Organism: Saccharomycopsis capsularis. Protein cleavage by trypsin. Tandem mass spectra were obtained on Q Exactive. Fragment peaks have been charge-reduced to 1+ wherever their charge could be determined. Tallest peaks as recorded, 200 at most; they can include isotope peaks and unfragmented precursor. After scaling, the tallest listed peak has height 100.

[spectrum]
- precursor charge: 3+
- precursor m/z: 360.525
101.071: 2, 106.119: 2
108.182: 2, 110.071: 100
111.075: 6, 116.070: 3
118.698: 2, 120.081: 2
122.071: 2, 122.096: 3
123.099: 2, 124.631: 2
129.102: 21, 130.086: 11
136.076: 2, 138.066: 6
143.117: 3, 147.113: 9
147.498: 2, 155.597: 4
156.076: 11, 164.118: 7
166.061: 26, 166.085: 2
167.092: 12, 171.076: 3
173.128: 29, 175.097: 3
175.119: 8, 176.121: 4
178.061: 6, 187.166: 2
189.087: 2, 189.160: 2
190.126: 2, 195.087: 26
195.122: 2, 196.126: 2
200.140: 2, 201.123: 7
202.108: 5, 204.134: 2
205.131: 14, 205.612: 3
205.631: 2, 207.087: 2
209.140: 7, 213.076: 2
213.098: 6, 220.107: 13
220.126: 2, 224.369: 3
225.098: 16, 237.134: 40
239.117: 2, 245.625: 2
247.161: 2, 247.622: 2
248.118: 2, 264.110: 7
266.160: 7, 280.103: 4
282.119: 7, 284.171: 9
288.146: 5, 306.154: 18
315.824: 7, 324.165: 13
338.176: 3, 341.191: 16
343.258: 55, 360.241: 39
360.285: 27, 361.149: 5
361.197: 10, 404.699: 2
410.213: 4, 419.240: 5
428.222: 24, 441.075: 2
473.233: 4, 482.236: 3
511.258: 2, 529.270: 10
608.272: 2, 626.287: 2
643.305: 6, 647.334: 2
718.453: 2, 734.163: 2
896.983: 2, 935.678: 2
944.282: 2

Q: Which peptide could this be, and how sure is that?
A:
1) VHSINTSGHK	high

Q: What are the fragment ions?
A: 147.113 y1; 284.171 y2; 341.191 y3; 428.222 y4; 529.270 y5; 643.305 y6; 237.134 b2; 324.165 b3; 129.102 y1-H2O; 130.086 y1-NH3; 266.160 y2-H2O; 410.213 y4-H2O; 205.612 y4-H2O^2; 511.258 y5-H2O; 626.287 y6-NH3; 482.236 y9-NH3^2; 306.154 b3-H2O; 419.240 b4-H2O; 209.140 a2; 167.092 internal-GH-CO; 171.076 internal-TS-H2O; 173.128 internal-SI-CO; 189.087 internal-TS; 195.087 internal-GH; 201.123 internal-SI; 207.087 internal-HS-H2O; 225.098 internal-HS; 264.110 internal-SGH-H2O; 282.119 internal-SGH; 110.071 imm H; 111.075 imm H isotope

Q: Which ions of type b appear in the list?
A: b2 and b3.

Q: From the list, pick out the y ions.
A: y1, y2, y3, y4, y5 and y6.

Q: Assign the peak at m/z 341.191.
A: Peak at m/z 341.191, assigned y3: the last 3 residues (GHK), charge 1+.

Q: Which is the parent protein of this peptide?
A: Glutamate decarboxylase (DASC09_044590, A0AAV5QQV8, Saccharomycopsis crataegensis), residues 309 to 318.